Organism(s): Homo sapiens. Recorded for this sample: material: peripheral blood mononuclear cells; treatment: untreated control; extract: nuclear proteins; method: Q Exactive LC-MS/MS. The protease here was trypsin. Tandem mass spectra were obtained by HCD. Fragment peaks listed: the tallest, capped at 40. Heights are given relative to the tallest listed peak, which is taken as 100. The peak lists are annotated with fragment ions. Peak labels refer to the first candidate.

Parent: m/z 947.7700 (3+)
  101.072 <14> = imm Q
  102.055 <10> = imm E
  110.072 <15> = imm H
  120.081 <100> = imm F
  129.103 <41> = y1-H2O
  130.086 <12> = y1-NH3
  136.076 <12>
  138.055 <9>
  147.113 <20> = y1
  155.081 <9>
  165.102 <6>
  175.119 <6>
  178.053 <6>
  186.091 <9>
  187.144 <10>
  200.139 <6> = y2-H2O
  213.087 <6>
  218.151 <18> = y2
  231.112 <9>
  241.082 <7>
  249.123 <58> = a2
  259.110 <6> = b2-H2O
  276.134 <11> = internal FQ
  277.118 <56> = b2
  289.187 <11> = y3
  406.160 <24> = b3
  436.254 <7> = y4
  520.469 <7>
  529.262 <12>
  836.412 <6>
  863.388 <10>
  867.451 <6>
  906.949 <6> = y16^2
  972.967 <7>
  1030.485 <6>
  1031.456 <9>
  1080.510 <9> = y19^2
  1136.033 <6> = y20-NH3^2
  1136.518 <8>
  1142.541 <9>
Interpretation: FEEFQTDMAAHEERVNEVNQFAAK at M+1 [0.80]